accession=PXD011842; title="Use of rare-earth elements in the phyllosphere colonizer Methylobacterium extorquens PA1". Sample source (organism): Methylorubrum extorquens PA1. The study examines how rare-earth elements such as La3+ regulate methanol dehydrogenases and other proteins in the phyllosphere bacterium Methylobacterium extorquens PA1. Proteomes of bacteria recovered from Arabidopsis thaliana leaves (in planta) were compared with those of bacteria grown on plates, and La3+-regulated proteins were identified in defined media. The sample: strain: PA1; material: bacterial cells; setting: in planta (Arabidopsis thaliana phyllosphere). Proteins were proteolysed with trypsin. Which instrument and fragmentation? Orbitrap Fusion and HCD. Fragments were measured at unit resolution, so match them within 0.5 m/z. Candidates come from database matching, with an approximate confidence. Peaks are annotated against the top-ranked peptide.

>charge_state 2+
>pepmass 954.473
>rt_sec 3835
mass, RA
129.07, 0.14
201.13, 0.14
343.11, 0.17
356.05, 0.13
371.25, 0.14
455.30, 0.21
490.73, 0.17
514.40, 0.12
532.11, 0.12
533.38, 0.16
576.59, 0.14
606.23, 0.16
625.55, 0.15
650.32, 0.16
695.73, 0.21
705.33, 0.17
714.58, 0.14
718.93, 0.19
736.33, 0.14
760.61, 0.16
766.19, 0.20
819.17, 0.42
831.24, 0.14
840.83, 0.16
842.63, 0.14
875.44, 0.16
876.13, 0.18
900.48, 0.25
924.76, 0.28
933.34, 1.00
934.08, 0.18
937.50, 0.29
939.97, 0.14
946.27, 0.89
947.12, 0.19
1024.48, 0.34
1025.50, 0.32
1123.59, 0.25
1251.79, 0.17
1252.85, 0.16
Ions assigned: y4 (532.11), y6 (760.61), y8 (1024.48), y9 (1123.59), y10 (1251.79), y12 2+ (718.93), y14 2+ (819.17), y15 2+ (875.44), b3 (343.11), y4-H2O (514.40), y10 M+1 (1252.85)
Top hit: [Carbamyl]-DLAEGQKVTYEVEIDR (0.80); else none of these (0.20)
Precursor neutral mass: 1906.931 Da